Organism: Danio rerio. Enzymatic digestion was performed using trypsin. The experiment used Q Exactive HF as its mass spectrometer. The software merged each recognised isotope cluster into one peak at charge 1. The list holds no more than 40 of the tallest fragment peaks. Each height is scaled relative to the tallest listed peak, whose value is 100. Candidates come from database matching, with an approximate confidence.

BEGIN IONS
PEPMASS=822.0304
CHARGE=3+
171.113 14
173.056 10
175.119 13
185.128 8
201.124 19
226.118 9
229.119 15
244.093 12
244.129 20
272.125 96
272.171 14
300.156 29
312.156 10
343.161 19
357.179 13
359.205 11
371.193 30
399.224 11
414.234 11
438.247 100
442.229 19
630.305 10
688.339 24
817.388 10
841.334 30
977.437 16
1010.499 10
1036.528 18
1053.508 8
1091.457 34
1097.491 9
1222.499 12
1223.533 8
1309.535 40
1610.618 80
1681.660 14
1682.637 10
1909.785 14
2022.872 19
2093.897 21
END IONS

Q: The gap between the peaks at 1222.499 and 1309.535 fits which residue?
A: Difference 87.036, in line with serine (S) (residue mass 87.032).

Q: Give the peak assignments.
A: y4 438.247, y6 688.339, y7 817.388, y9 1091.457, y10 1222.499, y11 1309.535, y14 1610.618, y15 1681.660, y15++ 841.334, y17 1909.785, y18 2022.872, y19 2093.897, b2 173.056, b3 272.125, b4 371.193, b5 442.229, a3 244.129, a5 414.234, internal VA 171.113, internal AI 185.128, internal ID-CO 201.124, internal ID 229.119, internal AGD 244.093, internal AID 300.156, internal DLAG 357.179, internal VAID 399.224

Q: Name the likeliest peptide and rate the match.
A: DGVVAIDLAGDESMNC(cam)ESYPGHK (prob. 0.99)

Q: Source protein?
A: Adenosine deaminase (ada, Q6DG22), residues 175 to 197.

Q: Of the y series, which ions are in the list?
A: y4, y6, y7, y9, y10, y11, y14, y15, y17, y18 and y19.